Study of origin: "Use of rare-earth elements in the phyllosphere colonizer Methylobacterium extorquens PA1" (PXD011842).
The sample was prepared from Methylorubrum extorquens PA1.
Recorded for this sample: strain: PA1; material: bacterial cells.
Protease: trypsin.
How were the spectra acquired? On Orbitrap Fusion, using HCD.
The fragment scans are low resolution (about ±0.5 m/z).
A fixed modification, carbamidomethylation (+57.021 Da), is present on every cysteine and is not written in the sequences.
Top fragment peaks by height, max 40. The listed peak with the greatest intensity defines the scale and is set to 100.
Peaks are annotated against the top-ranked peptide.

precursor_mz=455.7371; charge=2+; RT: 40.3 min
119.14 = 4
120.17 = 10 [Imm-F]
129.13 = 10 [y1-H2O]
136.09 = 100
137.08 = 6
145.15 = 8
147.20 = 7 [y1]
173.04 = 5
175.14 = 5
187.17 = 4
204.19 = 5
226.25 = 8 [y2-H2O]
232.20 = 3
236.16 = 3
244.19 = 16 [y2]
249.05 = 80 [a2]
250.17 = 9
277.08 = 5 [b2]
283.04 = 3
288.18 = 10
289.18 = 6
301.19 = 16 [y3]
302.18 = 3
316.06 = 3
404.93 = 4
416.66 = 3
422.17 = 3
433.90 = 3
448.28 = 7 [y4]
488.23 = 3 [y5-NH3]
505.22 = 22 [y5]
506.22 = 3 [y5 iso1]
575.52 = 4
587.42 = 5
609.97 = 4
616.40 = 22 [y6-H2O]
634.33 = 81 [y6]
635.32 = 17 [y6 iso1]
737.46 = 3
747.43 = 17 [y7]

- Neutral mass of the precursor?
  909.460 Da [(m/z − 1.00728) × 2].

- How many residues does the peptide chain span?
  Number of residues: 8.

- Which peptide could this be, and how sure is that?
  YIEGFGPK (very high)

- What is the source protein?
  Acetylornithine aminotransferase (argD, A0A2N9AL58), residues 145 to 152.